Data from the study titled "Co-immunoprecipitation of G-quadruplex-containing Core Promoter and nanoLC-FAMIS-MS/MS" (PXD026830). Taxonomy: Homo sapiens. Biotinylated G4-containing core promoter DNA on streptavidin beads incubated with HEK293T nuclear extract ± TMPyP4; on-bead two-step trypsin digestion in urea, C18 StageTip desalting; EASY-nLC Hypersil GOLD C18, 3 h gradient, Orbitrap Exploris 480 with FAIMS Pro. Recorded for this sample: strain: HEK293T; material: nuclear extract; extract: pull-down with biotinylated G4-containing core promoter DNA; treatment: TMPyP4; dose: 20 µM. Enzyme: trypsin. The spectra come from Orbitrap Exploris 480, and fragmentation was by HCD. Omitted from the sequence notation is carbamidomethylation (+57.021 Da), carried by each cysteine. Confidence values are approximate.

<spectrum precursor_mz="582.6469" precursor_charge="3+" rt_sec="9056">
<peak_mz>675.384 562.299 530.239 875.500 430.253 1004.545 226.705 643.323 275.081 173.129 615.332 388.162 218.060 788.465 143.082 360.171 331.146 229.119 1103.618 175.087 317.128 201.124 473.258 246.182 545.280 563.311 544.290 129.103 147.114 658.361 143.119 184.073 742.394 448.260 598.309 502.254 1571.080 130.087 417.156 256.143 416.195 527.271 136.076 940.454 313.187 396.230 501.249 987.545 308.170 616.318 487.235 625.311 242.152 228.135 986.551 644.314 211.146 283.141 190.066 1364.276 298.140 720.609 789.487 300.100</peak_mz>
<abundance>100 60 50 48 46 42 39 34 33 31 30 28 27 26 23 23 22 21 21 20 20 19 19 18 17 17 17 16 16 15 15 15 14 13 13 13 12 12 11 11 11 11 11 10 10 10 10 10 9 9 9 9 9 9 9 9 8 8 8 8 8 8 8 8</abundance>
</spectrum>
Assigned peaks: y(1)-H2O (129.103), y(1)-NH3 (130.087), b(2) (143.082), y(1) (147.114), SI-CO internal (173.129), GC-CO internal (190.066), SI internal (201.124), GC internal (218.060), LN internal (228.135), VE internal (229.119), AIG internal (242.152), y(2) (246.182), GCG internal (275.081), b(4) (313.187), NW[+15.9949] internal (317.128), IGC internal (331.146), NW[+15.9949]V internal (416.195), y(3) (448.260), b(6) (530.239), y(4)-H2O (544.290), y(4)-NH3 (545.280), y(4) (562.299), a(7) (615.332), b(7)-H2O (625.311), b(7) (643.323), y(5)-NH3 (658.361), y(5) (675.384), b(8) (742.394), y(6) (788.465), y(7) (875.500), b(10)-H2O (940.454), y(8) (1004.545), y(9) (1103.618)
Proposed peptide: AAIGCGIVESILNW[+15.9949]VK
Match confidence: high
Mods: oxidation on W14; Chemical formula: C78H128N20O23S; Calculated monoisotopic mass: 1744.9182 Da; Share of listed intensity explained: 65%; Cleavages seen: 12 of 15; Residues the ladder does not order: I3-G4, C5-G6